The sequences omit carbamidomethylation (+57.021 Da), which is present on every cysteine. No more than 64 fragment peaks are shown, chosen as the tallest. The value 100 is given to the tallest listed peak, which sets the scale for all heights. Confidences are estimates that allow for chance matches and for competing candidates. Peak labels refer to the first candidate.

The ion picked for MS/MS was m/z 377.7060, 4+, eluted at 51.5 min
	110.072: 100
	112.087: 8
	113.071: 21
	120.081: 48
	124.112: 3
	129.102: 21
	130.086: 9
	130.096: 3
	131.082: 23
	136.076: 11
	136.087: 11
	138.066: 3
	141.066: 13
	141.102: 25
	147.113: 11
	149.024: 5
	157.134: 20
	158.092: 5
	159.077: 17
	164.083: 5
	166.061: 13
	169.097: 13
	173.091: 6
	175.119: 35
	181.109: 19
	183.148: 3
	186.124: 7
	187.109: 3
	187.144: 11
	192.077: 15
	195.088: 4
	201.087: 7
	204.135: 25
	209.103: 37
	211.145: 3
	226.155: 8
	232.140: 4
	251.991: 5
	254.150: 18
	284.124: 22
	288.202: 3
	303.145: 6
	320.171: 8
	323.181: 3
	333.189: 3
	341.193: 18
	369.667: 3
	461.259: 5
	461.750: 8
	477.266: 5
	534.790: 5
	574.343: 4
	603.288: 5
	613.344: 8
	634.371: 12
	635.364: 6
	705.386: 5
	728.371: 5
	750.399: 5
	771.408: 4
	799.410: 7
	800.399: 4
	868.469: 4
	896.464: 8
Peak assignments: 147.113 [y1 +K] | 204.135 [y2 +G] | 341.193 [y3 +H] | 634.371 [y6 +PPV] | 477.266 [y8²⁺ +YR] | 534.790 [y9²⁺ +D] | 159.077 [b2 +GT] | 129.102 [y1-H2O] | 130.086 [y1-NH3] | 186.124 [y2-H2O] | 187.109 [y2-NH3] | 323.181 [y3-H2O] | 141.066 [b2-H2O] | 254.150 [b3-H2O] | 131.082 [a2] | 284.124 [PAD internal] | 603.288 [PADYR internal] | 110.072 [immonium H] | 112.087 [immonium R-NH3] | 136.076 [immonium Y]
Shortlist:
* GTLPADYRPPVHGK, secure, 99%
Modified residues: none | Elemental formula: C68H106N20O19 | Monoisotopic mass: 1506.7943 Da | Error: +0.4 ppm | Taxon: Leishmania tarentolae | Measured neutral mass: 1506.795 Da

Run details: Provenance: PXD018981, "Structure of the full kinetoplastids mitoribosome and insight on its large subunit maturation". The study's record names Leishmania tarentolae and Trypanosoma cruzi cruzi. Enzymatic digestion was performed using trypsin. The mass spectrometer used was Q Exactive, with HCD as the fragmentation method.